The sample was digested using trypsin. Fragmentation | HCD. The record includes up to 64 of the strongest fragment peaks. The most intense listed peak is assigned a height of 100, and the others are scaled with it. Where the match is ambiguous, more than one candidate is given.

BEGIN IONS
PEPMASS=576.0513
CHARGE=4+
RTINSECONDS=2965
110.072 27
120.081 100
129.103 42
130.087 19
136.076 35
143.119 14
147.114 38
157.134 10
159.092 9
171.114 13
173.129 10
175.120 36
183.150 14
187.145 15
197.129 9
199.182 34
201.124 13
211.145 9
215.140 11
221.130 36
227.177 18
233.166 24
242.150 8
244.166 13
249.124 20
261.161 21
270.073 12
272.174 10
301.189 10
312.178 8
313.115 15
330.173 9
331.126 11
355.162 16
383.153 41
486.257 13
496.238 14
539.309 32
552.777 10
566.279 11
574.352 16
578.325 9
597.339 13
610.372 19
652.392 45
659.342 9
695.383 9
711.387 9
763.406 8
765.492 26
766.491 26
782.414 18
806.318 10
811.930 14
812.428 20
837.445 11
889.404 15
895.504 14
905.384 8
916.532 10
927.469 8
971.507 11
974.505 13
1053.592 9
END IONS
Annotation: 110.072 -> H immonium | 120.081 -> F immonium | 129.103 -> y1-18 | 130.087 -> y1-17 | 147.114 -> y1 | 233.166 -> a2 | 244.166 -> y2 | 261.161 -> b2 | 301.189 -> y3 | 763.406 -> y14^2+ | 811.930 -> y15^2+ | 812.428 -> y15^2+ 13C | 916.532 -> y9 | 927.469 -> b17^2+ | 1053.592 -> y10
Interpretation: IFTM[+15.9949]GLPFTSHHGGQILFGPK [high, 90%]
Molecular formula: C108H161N27O27S
Backbone bonds with an ion: 9 of 20
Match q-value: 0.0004
Observed mass: 2300.176 Da